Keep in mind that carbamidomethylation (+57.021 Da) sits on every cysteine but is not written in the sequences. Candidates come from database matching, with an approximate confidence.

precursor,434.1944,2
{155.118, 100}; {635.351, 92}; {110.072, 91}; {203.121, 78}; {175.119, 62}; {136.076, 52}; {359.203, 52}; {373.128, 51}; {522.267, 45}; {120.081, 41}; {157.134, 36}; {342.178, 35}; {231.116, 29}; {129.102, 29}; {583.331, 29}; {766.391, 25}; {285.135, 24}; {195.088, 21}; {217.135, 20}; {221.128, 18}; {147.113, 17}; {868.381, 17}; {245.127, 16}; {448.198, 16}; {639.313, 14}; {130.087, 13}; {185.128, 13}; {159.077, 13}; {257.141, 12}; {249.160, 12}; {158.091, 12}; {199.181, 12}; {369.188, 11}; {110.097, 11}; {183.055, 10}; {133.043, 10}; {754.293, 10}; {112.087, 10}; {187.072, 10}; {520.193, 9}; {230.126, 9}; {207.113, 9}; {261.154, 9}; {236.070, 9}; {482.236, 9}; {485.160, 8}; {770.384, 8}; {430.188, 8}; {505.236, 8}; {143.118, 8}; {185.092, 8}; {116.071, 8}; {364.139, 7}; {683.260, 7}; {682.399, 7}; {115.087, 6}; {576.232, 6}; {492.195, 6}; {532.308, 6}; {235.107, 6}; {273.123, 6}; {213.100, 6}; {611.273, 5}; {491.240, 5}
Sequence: IAYFHGC - leaning
Neutral mass: 866.374 Da
Peaks accounted for:
236.070	y2
373.128	y3
520.193	y4
683.260	y5
754.293	y6
185.128	b2
157.134	a2
448.198	int. YFH
110.072	imm H
120.081	imm F
133.043	imm C(cam)
136.076	imm Y

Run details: The study covers Spodoptera frugiperda and Trichoplusia ni. Sample details: strain: Sf21; material: cells; extract: tryptic peptides, high pH reversed-phase prefractionated; method: MaxQuant Andromeda peak list, HCD FTMS. The peptides result from digestion with trypsin. Fragment peaks have been charge-reduced to 1+ wherever their charge could be determined.